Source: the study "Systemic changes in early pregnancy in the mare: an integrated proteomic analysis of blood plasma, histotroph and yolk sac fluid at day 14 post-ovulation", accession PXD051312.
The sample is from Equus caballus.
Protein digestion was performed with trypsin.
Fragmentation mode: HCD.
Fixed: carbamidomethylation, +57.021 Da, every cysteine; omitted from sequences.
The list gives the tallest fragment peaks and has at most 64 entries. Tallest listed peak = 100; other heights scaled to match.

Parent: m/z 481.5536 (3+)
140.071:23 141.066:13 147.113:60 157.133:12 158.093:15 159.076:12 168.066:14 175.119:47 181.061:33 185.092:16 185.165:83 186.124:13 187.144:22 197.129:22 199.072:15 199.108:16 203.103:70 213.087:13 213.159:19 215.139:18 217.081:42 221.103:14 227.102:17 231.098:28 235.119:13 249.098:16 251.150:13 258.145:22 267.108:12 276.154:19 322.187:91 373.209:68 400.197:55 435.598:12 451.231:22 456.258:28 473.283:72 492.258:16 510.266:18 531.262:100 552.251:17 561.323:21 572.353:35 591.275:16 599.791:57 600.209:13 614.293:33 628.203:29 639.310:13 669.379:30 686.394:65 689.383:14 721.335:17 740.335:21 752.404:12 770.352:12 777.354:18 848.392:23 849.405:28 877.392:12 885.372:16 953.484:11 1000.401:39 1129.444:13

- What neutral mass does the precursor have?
  A neutral mass of 1441.639 Da follows from (m/z − 1.00728) × 3.

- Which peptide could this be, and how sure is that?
  VLTEDDMEHPEK
Confidence in the match: confident, 99%
Lower-ranked matches: -

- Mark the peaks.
  185.165 = a2 | 373.209 = y3 | 147.113 = y1 | 1000.401 = y8 | 258.145 = y2-H2O | 213.159 = b2 | 276.154 = y2 | 510.266 = y4 | 885.372 = y7 | 492.258 = y4-H2O | 639.310 = y5 | 1129.444 = y9 | 770.352 = y6
Probable second peptide in the scan: DEHGRAYYEFR/3 at m/z 481.55, with 175.119 = y1 | 322.187 = y2 | 451.231 = y3 | 614.293 = y4 | 777.354 = y5 | 848.392 = y6